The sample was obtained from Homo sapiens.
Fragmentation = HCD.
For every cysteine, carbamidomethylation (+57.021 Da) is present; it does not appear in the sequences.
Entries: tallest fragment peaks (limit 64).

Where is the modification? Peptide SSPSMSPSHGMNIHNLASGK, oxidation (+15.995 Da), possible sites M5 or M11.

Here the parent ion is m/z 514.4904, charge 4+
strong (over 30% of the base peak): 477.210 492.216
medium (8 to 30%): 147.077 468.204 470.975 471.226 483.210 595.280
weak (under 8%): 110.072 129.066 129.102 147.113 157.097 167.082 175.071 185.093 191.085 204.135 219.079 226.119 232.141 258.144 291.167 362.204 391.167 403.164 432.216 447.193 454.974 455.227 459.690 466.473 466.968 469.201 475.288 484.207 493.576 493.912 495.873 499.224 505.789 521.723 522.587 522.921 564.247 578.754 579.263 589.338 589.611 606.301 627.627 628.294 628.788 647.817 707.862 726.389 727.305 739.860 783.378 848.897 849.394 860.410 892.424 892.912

It sits on M11: SSPSMSPSHGM(ox)NIHNLASGK. Looking at y12 2+ at 647.817, y14 2+ at 739.860 and y15 2+ at 783.378, the match is with M11, not with M5.

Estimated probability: 0.99
Peak assignments:
147.113: y1 +K
204.135: y2 +G
291.167: y3 +S
362.204: y4 +A
475.288: y5 +L
589.338: y6 +N
726.389: y7 +H
647.817: y12 2+
432.216: y12 3+
739.860: y14 2+ +PS
493.576: y14 3+
783.378: y15 2+ +S
522.587: y15 3+
848.897: y16 2+ +M
892.424: y17 2+ +S
595.280: y17 3+
627.627: y18 3+ +P
470.975: y18 4+
175.071: b2 +SS
129.102: y1-H2O
707.862: y14-CH4SO 2+
860.410: y17-CH4SO 2+
469.201: b10-H2O 2+
147.077: a2
110.072: imm. H
471.226: y18 4+ iso1
493.912: y14 3+ iso1
849.394: y16 2+ iso1